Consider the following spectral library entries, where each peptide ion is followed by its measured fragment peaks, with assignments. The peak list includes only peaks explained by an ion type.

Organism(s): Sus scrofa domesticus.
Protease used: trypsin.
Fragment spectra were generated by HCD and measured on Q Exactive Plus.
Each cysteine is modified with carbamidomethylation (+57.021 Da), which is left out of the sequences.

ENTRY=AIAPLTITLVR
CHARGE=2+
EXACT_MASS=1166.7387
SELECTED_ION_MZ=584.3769
# m/z (Th);I(rel);ion
141.102;10;int(AP-CO)
157.133;68;a2
169.097;13;int(AP)
175.119;14;y1
183.149;47;int(PL-CO)
185.128;76;b2
187.144;3;int(LT-CO)
211.144;25;int(PL)
215.139;4;int(LT)
238.154;3;b3-H2O
256.165;9;b3
274.187;5;y2
282.181;5;int(IAP)
294.180;3;int(PLT-H2O)
312.192;8;int(PLT)
383.228;4;int(APLT)
387.271;4;y3
447.791;18;y8-H2O++
456.796;30;y8++
483.309;3;y9-H2O++
488.319;24;y4
492.314;12;y9++
601.402;28;y5
639.408;3;int(PLTITL)
702.450;90;y6
797.520;5;y7-H2O
815.532;39;y7
912.585;100;y8
983.622;35;y9
//
Estimated probability: 0.99

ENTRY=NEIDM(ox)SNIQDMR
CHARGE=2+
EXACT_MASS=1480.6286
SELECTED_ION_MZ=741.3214
# m/z (Th);I(rel);ion
102.055;17;immonium E
175.119;31;y1
216.098;51;a2
226.082;44;b2-H2O
244.093;100;b2
263.069;11;int(DM(ox))
306.159;88;y2
357.177;38;b3
421.186;31;y3
549.243;38;y4
662.327;23;y5
776.369;30;y6
863.401;50;y7
1010.431;24;y8
1061.465;66;b9
1125.466;62;y9
1174.543;28;y10-CH4SO
1238.536;13;y10
//
Estimated probability: 0.99

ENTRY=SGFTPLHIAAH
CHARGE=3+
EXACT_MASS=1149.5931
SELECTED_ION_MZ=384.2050
# m/z (Th);I(rel);ion
110.071;60;immonium H
117.066;29;a2
120.081;100;immonium F
145.061;24;b2
156.077;56;y1
177.102;23;int(GF-CO)
205.097;10;int(GF)
221.128;18;int(FT-CO)
223.156;4;int(LH-CO)
227.113;14;y2
249.122;4;int(FT)
251.149;6;int(LH)
274.650;21;y5++
280.142;4;y3-H2O
298.150;13;y3
348.202;9;int(PLH)
379.719;39;y7++
393.223;7;y4-H2O
411.234;13;y4
430.242;14;y8++
461.285;4;int(PLHI)
532.321;9;int(PLHIA)
548.294;20;y5
603.361;13;int(PLHIAA)
661.376;7;y6
758.426;14;y7
//
Estimated probability: 0.99